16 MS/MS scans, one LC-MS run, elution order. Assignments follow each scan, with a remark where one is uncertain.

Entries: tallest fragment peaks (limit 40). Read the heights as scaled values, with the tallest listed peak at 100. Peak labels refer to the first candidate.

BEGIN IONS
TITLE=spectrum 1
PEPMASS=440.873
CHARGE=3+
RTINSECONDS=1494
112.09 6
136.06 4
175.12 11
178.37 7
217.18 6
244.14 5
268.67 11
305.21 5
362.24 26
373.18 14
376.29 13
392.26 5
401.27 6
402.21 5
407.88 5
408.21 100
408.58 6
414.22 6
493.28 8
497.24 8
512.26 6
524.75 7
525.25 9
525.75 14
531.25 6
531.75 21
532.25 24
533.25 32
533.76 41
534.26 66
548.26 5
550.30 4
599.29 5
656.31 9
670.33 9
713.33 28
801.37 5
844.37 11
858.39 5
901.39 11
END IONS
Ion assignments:
m/z 175.12: y1
m/z 362.24: b1
m/z 493.28: b2
m/z 550.30: b3
m/z 244.14: y2-H3PO4
m/z 373.18: y3-H3PO4
m/z 408.21: precursor-H3PO4+++
m/z 112.09: immonium R-NH3
m/z 305.21: whole tag
Proposed sequence: [TMTpro]-GMGGSRES[Phospho]R
Match probability: 90%
Alternative assignments: [TMTpro]-GMGGS[Phospho]RESR, probability 10%
Chemical formula: C42[13C]7H87N16[15N]2O20PS | Monoisotopic mass: 1319.5978 Da | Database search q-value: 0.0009 | Organism: Mus musculus | Neutral mass: 1319.597 Da | Order not fixed by the main ion series: G4-S8

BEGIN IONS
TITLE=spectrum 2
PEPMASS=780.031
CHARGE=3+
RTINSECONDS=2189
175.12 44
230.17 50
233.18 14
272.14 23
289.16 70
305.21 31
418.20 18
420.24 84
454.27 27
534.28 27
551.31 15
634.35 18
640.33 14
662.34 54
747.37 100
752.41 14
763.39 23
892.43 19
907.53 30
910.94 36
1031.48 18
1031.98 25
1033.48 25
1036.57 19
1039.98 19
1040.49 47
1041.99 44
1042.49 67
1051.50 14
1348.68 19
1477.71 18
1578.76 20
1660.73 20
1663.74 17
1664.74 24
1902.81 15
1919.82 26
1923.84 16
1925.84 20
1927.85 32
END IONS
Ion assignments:
m/z 175.12: y1
m/z 289.16: y2
m/z 418.20: y3
m/z 907.53: y5
m/z 454.27: y5++
m/z 1036.57: y6
m/z 640.33: y8++
m/z 420.24: b1
m/z 534.28: b3
m/z 662.34: b4
m/z 763.39: b5
m/z 892.43: b6
m/z 272.14: y2-NH3
m/z 1348.68: y9-H3PO4
m/z 1477.71: y10-H3PO4
m/z 1578.76: y11-H3PO4
m/z 910.94: y14-H3PO4++
m/z 634.35: a4
m/z 747.37: precursor-H3PO4+++
m/z 305.21: whole tag
Proposed sequence: [TMTpro]-DGGQTES[Phospho]NEEGK[TMTpro]ENR
Match probability: 99%
Alternative assignments: n/a
Chemical formula: C78[13C]14H151N24[15N]4O40P | Monoisotopic mass: 2337.0731 Da | Neutral mass: 2337.071 Da | Order not fixed by the main ion series: N8-E9, G11-K12

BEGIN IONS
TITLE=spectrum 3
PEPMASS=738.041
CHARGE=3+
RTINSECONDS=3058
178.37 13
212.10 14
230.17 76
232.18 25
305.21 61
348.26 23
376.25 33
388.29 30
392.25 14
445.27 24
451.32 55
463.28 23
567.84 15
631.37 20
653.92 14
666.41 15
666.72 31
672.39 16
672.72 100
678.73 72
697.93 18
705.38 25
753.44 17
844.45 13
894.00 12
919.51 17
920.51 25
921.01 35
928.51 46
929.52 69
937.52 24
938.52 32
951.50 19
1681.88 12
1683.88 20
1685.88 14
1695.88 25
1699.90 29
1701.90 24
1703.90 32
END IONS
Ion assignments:
m/z 451.32: y1
m/z 666.41: y3
m/z 753.44: y4
m/z 376.25: b1
m/z 463.28: b2
m/z 951.50: y6-H3PO4
m/z 445.27: b2-H2O
m/z 348.26: a1
m/z 705.38: precursor-H3PO4+++
m/z 305.21: whole tag
Proposed sequence: [TMTpro]-AST[Phospho]SK[TMTpro]S[Phospho]ESSQK[TMTpro]
Match probability: 35%
Alternative assignments: [TMTpro]-ASTS[Phospho]K[TMTpro]S[Phospho]ESSQK[TMTpro], probability 35%; [TMTpro]-AST[Phospho]S[Phospho]K[TMTpro]SESSQK[TMTpro], probability 10%; [TMTpro]-AS[Phospho]TSK[TMTpro]S[Phospho]ESSQK[TMTpro], probability 5%
Organism: Mus musculus | Neutral mass: 2211.101 Da

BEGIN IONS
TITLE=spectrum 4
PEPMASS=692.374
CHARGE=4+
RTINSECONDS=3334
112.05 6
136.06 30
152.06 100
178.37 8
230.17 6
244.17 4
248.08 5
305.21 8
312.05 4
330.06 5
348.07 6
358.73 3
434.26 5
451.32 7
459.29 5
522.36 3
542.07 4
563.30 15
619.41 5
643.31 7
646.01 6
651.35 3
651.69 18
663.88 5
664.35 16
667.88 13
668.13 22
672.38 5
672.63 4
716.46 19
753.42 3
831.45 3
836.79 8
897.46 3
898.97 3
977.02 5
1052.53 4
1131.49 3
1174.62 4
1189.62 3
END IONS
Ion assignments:
m/z 451.32: y1
m/z 522.36: y2
m/z 619.41: y3
m/z 716.46: y4
m/z 358.73: y4++
m/z 434.26: b1
m/z 977.02: b12-H3PO4++
m/z 667.88: precursor-H3PO4++++
m/z 305.21: whole tag
m/z 668.13: precursor-H3PO4++++ isotope
Proposed sequence: [TMTpro]-ESLLADEK[TMTpro]EPYS[Phospho]PPAK[TMTpro]
Match probability: 70%
Alternative assignments: [TMTpro]-ES[Phospho]LLADEK[TMTpro]EPYSPPAK[TMTpro], probability 10%; [TMTpro]-ESLLADEK[TMTpro]EPY[Phospho]SPPAK[TMTpro], probability 5%
Organism: Mus musculus | Neutral mass: 2765.467 Da

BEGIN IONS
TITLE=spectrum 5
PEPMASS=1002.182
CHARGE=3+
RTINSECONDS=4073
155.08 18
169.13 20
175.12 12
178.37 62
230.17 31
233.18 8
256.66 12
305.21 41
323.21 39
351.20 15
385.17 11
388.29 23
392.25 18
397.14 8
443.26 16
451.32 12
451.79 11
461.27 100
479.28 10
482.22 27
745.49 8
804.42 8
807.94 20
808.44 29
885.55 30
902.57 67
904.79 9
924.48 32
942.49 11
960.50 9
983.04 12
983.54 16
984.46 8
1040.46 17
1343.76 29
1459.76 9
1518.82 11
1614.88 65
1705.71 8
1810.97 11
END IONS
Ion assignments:
m/z 175.12: y1
m/z 902.57: y5
m/z 451.79: y5++
m/z 1343.76: y9
m/z 1614.88: y12
m/z 807.94: y12++
m/z 983.04: y16++
m/z 392.25: b1
m/z 1040.46: b7
m/z 885.55: y5-NH3
m/z 461.27: b2-H3PO4
m/z 942.49: b7-H3PO4
m/z 155.08: internal PG
m/z 351.20: internal PGPV
m/z 385.17: internal PATD
m/z 482.22: internal PPATD
m/z 305.21: whole tag
m/z 808.44: y12++ isotope
m/z 983.54: y16++ isotope
Proposed sequence: [TMTpro]-SS[Phospho]PPATDPGPVPSSPSQEPPTK[TMTpro]R
Match probability: 55%
Alternative assignments: [TMTpro]-SSPPAT[Phospho]DPGPVPSSPSQEPPTK[TMTpro]R, probability 35%
Organism: Mus musculus | Neutral mass: 3003.524 Da

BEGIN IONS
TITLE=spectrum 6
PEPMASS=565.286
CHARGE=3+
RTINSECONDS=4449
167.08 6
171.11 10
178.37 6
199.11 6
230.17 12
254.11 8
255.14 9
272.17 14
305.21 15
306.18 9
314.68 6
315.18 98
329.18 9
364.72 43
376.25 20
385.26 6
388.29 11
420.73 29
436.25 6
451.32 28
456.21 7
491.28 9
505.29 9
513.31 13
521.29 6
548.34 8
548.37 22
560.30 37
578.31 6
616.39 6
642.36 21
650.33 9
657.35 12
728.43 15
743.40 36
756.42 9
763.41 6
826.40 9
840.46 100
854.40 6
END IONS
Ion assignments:
m/z 272.17: y2
m/z 385.26: y3
m/z 513.31: y4
m/z 642.36: y5
m/z 743.40: y6
m/z 840.46: y7
m/z 420.73: y7++
m/z 376.25: b1
m/z 491.28: b2
m/z 854.40: b5
m/z 255.14: y2-NH3
m/z 560.30: b3-H3PO4
m/z 657.35: b4-H3PO4
m/z 756.42: b5-H3PO4
m/z 826.40: a5
m/z 171.11: internal PT-CO
m/z 199.11: internal PT
m/z 456.21: internal PTEQ
m/z 305.21: whole tag
Proposed sequence: [TMTpro]-ADS[Phospho]PVPTEQLPR
Match probability: 99%
Alternative assignments: n/a
Chemical formula: C64[13C]7H118N17[15N]2O26P | Monoisotopic mass: 1692.8409 Da | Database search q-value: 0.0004 | Organism: Mus musculus | Neutral mass: 1692.836 Da | Order not fixed by the main ion series: S3-V5, P11-R12

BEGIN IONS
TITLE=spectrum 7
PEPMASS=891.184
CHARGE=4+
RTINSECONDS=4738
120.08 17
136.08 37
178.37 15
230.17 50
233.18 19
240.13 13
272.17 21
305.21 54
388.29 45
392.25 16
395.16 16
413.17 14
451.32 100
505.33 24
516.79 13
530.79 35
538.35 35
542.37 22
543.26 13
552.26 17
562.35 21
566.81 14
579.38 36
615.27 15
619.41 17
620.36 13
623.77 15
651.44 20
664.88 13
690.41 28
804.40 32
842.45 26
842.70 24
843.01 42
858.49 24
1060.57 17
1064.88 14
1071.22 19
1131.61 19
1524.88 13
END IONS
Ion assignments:
m/z 451.32: y1
m/z 538.35: y2
m/z 651.44: y3
m/z 542.37: y4++
m/z 1060.57: b7
m/z 530.79: b7++
m/z 1131.61: b8
m/z 842.45: y10-NH3++
m/z 305.21: whole tag
Proposed sequence: [TMTpro]-TARPNSEAPLS[Phospho]GS[Phospho]EDADDSNK[TMTpro]LSK[TMTpro]
Match probability: 35%
Alternative assignments: [TMTpro]-TARPNSEAPLS[Phospho]GSEDADDS[Phospho]NK[TMTpro]LSK[TMTpro], probability 30%; [TMTpro]-TARPNSEAPLSGS[Phospho]EDADDS[Phospho]NK[TMTpro]LSK[TMTpro], probability 25%
Organism: Mus musculus | Neutral mass: 3560.707 Da

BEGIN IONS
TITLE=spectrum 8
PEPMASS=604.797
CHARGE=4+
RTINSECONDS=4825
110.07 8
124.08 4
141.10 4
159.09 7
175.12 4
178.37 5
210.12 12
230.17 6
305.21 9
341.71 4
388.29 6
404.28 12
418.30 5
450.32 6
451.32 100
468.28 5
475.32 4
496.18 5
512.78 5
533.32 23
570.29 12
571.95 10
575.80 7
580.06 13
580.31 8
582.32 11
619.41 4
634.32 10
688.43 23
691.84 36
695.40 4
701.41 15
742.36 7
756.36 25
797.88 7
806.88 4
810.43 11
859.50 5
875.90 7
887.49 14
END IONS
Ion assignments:
m/z 451.32: y1
m/z 404.28: b1
m/z 533.32: b2
m/z 701.41: b4
m/z 887.49: b5
m/z 512.78: b6++
m/z 570.29: b7++
m/z 634.32: b8++
m/z 691.84: b9++
m/z 756.36: b10++
m/z 806.88: b11++
m/z 619.41: y3-H3PO4
m/z 797.88: b11-H2O++
m/z 859.50: a5
m/z 496.18: internal HDQD
m/z 110.07: immonium H
m/z 159.09: immonium W
m/z 305.21: whole tag
Proposed sequence: [TMTpro]-VEPAWHDQDETSS[Phospho]VK[TMTpro]
Match probability: 70%
Alternative assignments: [TMTpro]-VEPAWHDQDETS[Phospho]SVK[TMTpro], probability 15%; [TMTpro]-VEPAWHDQDET[Phospho]SSVK[TMTpro], probability 10%
Organism: Mus musculus | Neutral mass: 2415.159 Da

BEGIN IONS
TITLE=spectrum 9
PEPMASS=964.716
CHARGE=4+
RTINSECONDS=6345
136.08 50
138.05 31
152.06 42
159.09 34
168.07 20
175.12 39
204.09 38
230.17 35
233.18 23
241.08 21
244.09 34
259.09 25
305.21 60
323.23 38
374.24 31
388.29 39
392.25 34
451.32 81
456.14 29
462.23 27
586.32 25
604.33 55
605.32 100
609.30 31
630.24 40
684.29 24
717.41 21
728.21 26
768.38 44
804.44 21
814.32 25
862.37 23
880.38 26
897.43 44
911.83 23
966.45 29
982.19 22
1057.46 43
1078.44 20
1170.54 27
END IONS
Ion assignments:
m/z 728.21: y6
m/z 605.32: b3
m/z 768.38: b4
m/z 897.43: b5
m/z 1057.46: b6
m/z 1170.54: b7
m/z 911.83: b15+++
m/z 982.19: b17+++
m/z 630.24: y6-H3PO4
m/z 814.32: y8-H3PO4
m/z 136.08: immonium Y
m/z 305.21: whole tag
Proposed sequence: [TMTpro]-NADYEC[Carbamidomethyl]LPTLK[TMTpro]EEK[TMTpro]EPNPSPS[Phospho]DNES
Match probability: 65%
Alternative assignments: [TMTpro]-NADYEC[Carbamidomethyl]LPTLK[TMTpro]EEK[TMTpro]EPNPSPSDNES[Phospho], probability 15%; [TMTpro]-NADYEC[Carbamidomethyl]LPTLK[TMTpro]EEK[TMTpro]EPNPS[Phospho]PSDNES, probability 10%
Organism: Mus musculus | Neutral mass: 3854.835 Da

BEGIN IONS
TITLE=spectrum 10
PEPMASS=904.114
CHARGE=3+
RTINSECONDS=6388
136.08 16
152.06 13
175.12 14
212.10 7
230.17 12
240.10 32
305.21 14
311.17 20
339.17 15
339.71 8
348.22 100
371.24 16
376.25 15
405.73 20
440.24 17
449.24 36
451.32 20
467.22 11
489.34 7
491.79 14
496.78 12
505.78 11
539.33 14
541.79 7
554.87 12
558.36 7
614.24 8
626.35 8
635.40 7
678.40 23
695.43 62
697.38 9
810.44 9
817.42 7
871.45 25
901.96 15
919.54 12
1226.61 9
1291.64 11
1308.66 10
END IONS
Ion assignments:
m/z 175.12: y1
m/z 371.24: y3
m/z 695.43: y6
m/z 348.22: y6++
m/z 541.79: y10++
m/z 1308.66: y12
m/z 901.96: y16++
m/z 376.25: b1
m/z 489.34: b2
m/z 678.40: y6-NH3
m/z 339.71: y6-NH3++
m/z 1291.64: y12-NH3
m/z 558.36: b3-H3PO4
m/z 449.24: b6-H3PO4++
m/z 505.78: b7-H3PO4++
m/z 871.45: precursor-H3PO4+++
m/z 614.24: internal PESGQD
m/z 305.21: whole tag
Proposed sequence: [TMTpro]-ALS[Phospho]HDSIFFPESGQDPARPVR
Match probability: 99%
Alternative assignments: n/a
Chemical formula: C111[13C]7H182N31[15N]2O38P | Monoisotopic mass: 2709.3237 Da | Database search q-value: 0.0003 | Organism: Mus musculus | Neutral mass: 2709.320 Da | Order not fixed by the main ion series: S3-D5, S6-F9, P10-E11, S12-D15, P16-R18, P19-V20

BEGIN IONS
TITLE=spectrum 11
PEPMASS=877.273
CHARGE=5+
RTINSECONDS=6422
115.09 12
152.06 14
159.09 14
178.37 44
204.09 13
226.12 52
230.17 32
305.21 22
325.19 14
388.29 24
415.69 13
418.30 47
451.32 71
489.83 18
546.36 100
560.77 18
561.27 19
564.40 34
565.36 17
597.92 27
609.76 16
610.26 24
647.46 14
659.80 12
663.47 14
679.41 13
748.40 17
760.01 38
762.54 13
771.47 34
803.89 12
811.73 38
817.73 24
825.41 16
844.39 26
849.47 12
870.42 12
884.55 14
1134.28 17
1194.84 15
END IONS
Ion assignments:
m/z 451.32: y1
m/z 1194.84: y5
m/z 597.92: y5++
m/z 647.46: y6++
m/z 760.01: y8++
m/z 418.30: b1
m/z 546.36: b2
m/z 771.47: b4
m/z 884.55: b5
m/z 325.19: internal PQV
m/z 305.21: whole tag
Proposed sequence: [TMTpro]-IQPQLPDEDGNHS[Phospho]DK[TMTpro]EDEQPQVVVLK[TMTpro]K[TMTpro]
Match probability: 90%
Alternative assignments: n/a
Chemical formula: C164[13C]28H314N41[15N]8O63P | Monoisotopic mass: 4381.3313 Da | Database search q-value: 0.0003 | Organism: Mus musculus | Neutral mass: 4381.329 Da | Order not fixed by the main ion series: P3-Q4, P6-Q19, P20-Q21, V23-K26

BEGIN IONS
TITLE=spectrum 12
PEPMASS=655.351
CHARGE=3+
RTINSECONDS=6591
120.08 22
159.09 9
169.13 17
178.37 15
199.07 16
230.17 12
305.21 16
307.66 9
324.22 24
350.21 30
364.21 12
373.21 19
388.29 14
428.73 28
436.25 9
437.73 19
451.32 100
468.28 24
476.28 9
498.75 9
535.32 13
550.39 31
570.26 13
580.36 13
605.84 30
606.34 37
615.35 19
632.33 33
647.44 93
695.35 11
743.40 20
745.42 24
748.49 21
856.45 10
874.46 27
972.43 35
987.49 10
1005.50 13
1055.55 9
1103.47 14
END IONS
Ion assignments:
m/z 451.32: y1
m/z 550.39: y2
m/z 647.44: y3
m/z 324.22: y3++
m/z 748.49: y4
m/z 476.28: b2
m/z 972.43: b6
m/z 1103.47: b7
m/z 632.33: b4-H3PO4
m/z 745.42: b5-H3PO4
m/z 874.46: b6-H3PO4
m/z 1005.50: b7-H3PO4
m/z 305.21: whole tag
Proposed sequence: [TMTpro]-GNSS[Phospho]LEMLTPVK[TMTpro]
Match probability: 55%
Alternative assignments: [TMTpro]-GNS[Phospho]SLEMLTPVK[TMTpro], probability 40%
Organism: Mus musculus | Neutral mass: 1963.031 Da

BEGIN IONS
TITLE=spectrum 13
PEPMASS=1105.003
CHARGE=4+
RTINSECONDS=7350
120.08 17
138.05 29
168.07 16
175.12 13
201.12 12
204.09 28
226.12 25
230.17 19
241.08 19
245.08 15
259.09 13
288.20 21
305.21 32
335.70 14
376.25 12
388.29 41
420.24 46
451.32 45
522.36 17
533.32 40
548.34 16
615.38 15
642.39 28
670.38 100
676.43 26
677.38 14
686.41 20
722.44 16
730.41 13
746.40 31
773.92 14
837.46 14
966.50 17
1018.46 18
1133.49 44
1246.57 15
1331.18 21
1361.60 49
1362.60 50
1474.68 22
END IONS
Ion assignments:
m/z 175.12: y1
m/z 288.20: y2
m/z 746.40: y6
m/z 420.24: b1
m/z 533.32: b2
m/z 670.38: b3
m/z 335.70: b3++
m/z 730.41: y10-H3PO4++
m/z 773.92: y11-H3PO4++
m/z 642.39: a3
m/z 305.21: whole tag
Proposed sequence: [TMTpro]-DIHPYS[Phospho]DGEC[Carbamidomethyl]TPQANLSSGDLMSPK[TMTpro]S[Phospho]DSELELR
Match probability: 25%
Alternative assignments: [TMTpro]-DIHPYSDGEC[Carbamidomethyl]T[Phospho]PQANLSSGDLMSPK[TMTpro]S[Phospho]DSELELR, probability 20%; [TMTpro]-DIHPYS[Phospho]DGEC[Carbamidomethyl]TPQANLSSGDLMS[Phospho]PK[TMTpro]SDSELELR, probability 5%; [TMTpro]-DIHPYSDGEC[Carbamidomethyl]TPQANLS[Phospho]SGDLMSPK[TMTpro]S[Phospho]DSELELR, probability 5%; something unlisted, probability 45%
Neutral mass: 4415.983 Da

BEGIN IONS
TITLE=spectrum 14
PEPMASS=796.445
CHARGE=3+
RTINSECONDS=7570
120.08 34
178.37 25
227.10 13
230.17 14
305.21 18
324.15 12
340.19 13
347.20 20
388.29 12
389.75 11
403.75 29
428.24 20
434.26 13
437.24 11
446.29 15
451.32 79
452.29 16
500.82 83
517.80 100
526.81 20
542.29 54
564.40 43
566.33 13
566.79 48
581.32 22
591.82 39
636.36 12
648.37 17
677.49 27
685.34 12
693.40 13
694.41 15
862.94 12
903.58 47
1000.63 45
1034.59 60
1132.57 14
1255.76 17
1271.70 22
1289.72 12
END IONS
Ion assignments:
m/z 451.32: y1
m/z 564.40: y2
m/z 677.49: y3
m/z 903.58: y5
m/z 452.29: y5++
m/z 1000.63: y6
m/z 500.82: y6++
m/z 1255.76: y9
m/z 1132.57: b6
m/z 566.79: b6++
m/z 693.40: b3-H3PO4
m/z 347.20: b3-H3PO4++
m/z 403.75: b4-H3PO4++
m/z 1034.59: b6-H3PO4
m/z 517.80: b6-H3PO4++
m/z 566.33: b7-H3PO4++
m/z 1289.72: b9-H3PO4
m/z 685.34: b9-H2O++
m/z 227.10: internal PE
m/z 324.15: internal PPE
m/z 340.19: internal PEL
m/z 437.24: internal PPEL
m/z 305.21: whole tag
Proposed sequence: [TMTpro]-RYS[Phospho]LIDPASPPELLK[TMTpro]
Match probability: 99%
Alternative assignments: n/a
Chemical formula: C94[13C]14H178N21[15N]4O32P | Monoisotopic mass: 2386.3158 Da | Neutral mass: 2386.313 Da | Order not fixed by the main ion series: R1-D6, P7-S9, P11-E12

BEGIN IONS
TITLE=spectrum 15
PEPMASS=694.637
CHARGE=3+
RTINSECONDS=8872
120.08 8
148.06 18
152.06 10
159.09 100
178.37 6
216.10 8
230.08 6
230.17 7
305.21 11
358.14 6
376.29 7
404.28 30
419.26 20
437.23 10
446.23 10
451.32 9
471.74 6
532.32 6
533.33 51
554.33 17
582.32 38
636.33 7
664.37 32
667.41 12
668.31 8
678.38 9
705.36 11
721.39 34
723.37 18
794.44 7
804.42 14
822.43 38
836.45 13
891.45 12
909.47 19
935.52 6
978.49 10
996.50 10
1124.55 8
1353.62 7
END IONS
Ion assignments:
m/z 148.06: y1
m/z 636.33: b3
m/z 723.37: b4
m/z 836.45: b5
m/z 935.52: b6
m/z 705.36: b4-H2O
m/z 305.21: whole tag
Proposed sequence: [TMTpro]-AMESLVS[Phospho]VMTDEEGAE
Match probability: 75%
Alternative assignments: [TMTpro]-AMESLVSVMT[Phospho]DEEGAE, probability 10%
Organism: Mus musculus | Neutral mass: 2080.889 Da

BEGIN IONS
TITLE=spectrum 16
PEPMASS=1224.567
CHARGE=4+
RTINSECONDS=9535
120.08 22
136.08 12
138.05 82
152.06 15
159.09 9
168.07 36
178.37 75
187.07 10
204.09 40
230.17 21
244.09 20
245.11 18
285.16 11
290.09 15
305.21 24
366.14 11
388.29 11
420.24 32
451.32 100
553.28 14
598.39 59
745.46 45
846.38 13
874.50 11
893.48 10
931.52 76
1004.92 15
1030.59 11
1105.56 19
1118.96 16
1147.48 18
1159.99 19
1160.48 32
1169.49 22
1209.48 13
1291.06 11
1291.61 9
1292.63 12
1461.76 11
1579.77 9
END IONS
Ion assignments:
m/z 451.32: y1
m/z 598.39: y2
m/z 745.46: y3
m/z 874.50: y4
m/z 931.52: y5
m/z 1030.59: y6
m/z 1461.76: y10
m/z 420.24: b1
m/z 893.48: b5
m/z 1105.56: b7
m/z 553.28: b7++
m/z 1291.61: b9
m/z 846.38: b13-H3PO4++
m/z 1209.48: b19-NH3++
m/z 187.07: internal DA
m/z 244.09: internal DQ
m/z 285.16: internal VQG
m/z 120.08: immonium F
m/z 136.08: immonium Y
m/z 305.21: whole tag
Proposed sequence: [TMTpro]-DYGPRPDADS[Phospho]ESDNSDNNTIFVQGLGEGVSTDQVGEFFK[TMTpro]
Match probability: 40%
Alternative assignments: [TMTpro]-DYGPRPDADSES[Phospho]DNSDNNTIFVQGLGEGVSTDQVGEFFK[TMTpro], probability 40%; something unlisted, probability 20%
Neutral mass: 4894.239 Da

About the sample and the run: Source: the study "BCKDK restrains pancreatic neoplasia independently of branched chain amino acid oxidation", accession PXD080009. The biological material was derived from Mus musculus. Sample conditions: material: pancreas tissue; extract: phosphopeptide enrichment (Fe-NTA). Cleavage enzyme: trypsin. Acquired on Orbitrap Fusion Lumos with HCD.